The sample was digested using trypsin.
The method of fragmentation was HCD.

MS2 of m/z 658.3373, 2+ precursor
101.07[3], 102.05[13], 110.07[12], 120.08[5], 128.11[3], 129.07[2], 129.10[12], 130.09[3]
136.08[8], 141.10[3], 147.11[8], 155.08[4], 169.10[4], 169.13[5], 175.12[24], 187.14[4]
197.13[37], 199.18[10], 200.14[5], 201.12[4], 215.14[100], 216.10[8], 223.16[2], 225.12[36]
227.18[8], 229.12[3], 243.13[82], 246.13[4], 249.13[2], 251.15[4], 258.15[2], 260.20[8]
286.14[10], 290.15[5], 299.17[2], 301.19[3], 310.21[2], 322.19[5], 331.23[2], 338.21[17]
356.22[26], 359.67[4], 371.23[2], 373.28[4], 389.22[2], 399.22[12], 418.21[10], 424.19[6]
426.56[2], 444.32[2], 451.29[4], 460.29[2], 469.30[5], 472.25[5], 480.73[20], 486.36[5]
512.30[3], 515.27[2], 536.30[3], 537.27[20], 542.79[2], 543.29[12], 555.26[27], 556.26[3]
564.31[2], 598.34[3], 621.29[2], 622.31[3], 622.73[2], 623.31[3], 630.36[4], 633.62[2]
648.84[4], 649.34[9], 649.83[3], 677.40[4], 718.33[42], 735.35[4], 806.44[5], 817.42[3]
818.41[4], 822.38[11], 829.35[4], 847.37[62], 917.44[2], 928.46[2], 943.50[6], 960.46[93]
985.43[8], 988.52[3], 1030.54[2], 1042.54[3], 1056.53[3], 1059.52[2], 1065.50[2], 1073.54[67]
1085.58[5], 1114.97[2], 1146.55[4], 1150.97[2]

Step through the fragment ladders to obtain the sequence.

Precursor neutral mass is 1314.660 Da (m/z 658.3373, charge state 2+).

y series (read from the C-terminus; start 19.018, water plus a proton):
y1 175.12: +156.10 = R
y2 290.15: +115.03 = D
y3 418.21: +128.06 = Q
y4 555.26: +137.05 = H
y5 718.33: +163.07 = Y
y6 847.37: +129.04 = E
y7 960.46: +113.09 = L/I
y8 1073.54: +113.08 = L/I
How far from the last y ion to MH+? 242.13 = a gap that could be E + L/I, or K + N

b-ion ladder, read starting at the N-terminus, from a single proton (1.007):
b2 243.13: +242.12 = a gap that could be E + L/I, or K + N
b3 356.22: +113.09 = L/I
b4 469.30: +113.08 = L/I
b5 598.34: +129.04 = E

Sequence with mass gaps: [242.12 Da]LLEYHQDR. Each L may be isoleucine.

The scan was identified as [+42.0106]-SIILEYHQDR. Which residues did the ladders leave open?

[+42.0106]-SI weighs 242.127, for the gap of 242.12.
Peptide mass: 1314.657 Da (calculated).

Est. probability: 99%
Annotation:
101.07 → imm. Q
102.05 → a1
110.07 → imm. H
136.08 → imm. Y
175.12 → y1
199.18 → internal II-CO
215.14 → a2
225.12 → b2-H2O
227.18 → internal II
243.13 → b2
290.15 → y2
338.21 → b3-H2O
356.22 → b3
359.67 → y5++
418.21 → y3
424.19 → y6++
451.29 → b4-H2O
469.30 → b4
480.73 → y7++
537.27 → y8++
555.26 → y4
598.34 → b5
649.34 → p-H2O++
649.83 → p-NH3++
718.33 → y5
847.37 → y6
960.46 → y7
1073.54 → y8